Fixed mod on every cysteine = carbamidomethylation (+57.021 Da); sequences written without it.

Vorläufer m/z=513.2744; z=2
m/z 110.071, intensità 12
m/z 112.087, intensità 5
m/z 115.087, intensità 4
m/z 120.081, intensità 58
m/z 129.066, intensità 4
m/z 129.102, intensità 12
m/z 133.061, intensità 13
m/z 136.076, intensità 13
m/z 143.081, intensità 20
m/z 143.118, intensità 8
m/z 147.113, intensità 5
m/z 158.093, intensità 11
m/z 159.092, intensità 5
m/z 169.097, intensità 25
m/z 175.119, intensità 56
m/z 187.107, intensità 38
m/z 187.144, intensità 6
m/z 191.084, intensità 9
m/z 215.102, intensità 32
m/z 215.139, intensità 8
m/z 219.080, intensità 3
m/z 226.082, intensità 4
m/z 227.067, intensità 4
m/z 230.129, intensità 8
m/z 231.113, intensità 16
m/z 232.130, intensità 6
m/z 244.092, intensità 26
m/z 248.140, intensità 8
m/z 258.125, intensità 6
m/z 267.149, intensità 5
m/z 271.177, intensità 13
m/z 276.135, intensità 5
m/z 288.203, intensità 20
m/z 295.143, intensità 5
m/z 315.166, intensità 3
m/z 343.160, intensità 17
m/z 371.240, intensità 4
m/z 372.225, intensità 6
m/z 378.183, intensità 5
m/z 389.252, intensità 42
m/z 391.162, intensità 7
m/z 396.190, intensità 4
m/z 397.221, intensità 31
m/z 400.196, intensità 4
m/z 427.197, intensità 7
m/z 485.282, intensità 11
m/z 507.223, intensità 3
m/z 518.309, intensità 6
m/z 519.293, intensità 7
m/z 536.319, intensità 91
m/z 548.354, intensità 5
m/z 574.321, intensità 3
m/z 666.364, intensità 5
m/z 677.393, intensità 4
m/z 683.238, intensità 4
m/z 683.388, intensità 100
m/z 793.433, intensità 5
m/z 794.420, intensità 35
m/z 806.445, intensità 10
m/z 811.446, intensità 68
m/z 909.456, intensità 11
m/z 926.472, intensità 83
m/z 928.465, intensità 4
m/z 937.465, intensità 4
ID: VDQFFTLR
Posterior probability: 99%
Chemical formula: C48H72N12O13 | Error: +0.1 ppm | Backbone bonds with an ion: 7 of 7 | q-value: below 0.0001 | Protein match: S-adenosylmethionine:tRNA ribosyltransferase-isomerase (queA, Q1LJ60) | Neutral mass: 1024.534 Da | Stretches of unproven order: none
Annotated peaks: 175.119: y1 +R, 288.203: y2 +L, 389.252: y3 +T, 536.319: y4 +F, 683.388: y5 +F, 811.446: y6 +Q, 926.472: y7 +D, 215.102: b2 +VD, 343.160: b3 +Q, 158.093: y1-NH3, 271.177: y2-NH3, 371.240: y3-H2O, 372.225: y3-NH3, 518.309: y4-H2O, 519.293: y4-NH3, 666.364: y5-NH3, 793.433: y6-H2O, 794.420: y6-NH3, 397.221: y6-H2O^2, 187.107: a2, 315.166: a3, 187.144: int. TL-CO, 215.139: int. TL, 244.092: int. DQ, 248.140: int. QF-CO, 267.149: int. FF-CO, 276.135: int. QF, 295.143: int. FF, 378.183: int. FFT-H2O, 391.162: int. DQF, 396.190: int. FFT, 112.087: imm(R-NH3), 120.081: imm(F)

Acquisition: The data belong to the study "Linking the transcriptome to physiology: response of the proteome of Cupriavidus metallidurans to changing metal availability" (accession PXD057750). The sample comes from Cupriavidus metallidurans CH34. Sample details: medium: Tris-buffered mineral salt medium with sodium gluconate. Digestion: trypsin. Acquisition details: instrument Orbitrap Exploris 480, fragmentation HCD.